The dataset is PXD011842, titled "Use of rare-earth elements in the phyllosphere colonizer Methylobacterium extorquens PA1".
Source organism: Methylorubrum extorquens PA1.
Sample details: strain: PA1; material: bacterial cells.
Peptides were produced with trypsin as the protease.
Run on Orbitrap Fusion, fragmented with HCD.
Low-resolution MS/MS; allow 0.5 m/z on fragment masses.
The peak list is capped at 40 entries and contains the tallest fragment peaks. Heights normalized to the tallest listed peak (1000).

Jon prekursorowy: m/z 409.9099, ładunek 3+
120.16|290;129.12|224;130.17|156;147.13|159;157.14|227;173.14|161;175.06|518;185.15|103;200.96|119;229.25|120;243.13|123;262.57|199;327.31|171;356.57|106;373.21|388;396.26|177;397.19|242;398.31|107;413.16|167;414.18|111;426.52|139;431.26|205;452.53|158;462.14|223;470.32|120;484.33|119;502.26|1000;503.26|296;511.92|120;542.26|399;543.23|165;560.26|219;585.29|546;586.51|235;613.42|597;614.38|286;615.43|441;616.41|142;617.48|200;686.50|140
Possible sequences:
1) RAVSQAIEVVR (prob. 0.99)
Mods: none
Formula: C52H94N18O16
Monoisotopic mass: 1226.7095 Da
Matched intensity: 52%
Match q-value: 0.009
Taxon: Methylorubrum extorquens
Peak assignments: [(129.12, "a1"), (175.06, "y1"), (327.31, "b3"), (373.21, "y3"), (397.19, "b4-NH3"), (502.26, "y4"), (503.26, "y4 iso1"), (542.26, "b5"), (543.23, "b5 iso1"), (613.42, "b6"), (614.38, "b6 iso1"), (615.43, "y5"), (616.41, "y5 iso1"), (686.50, "y6")]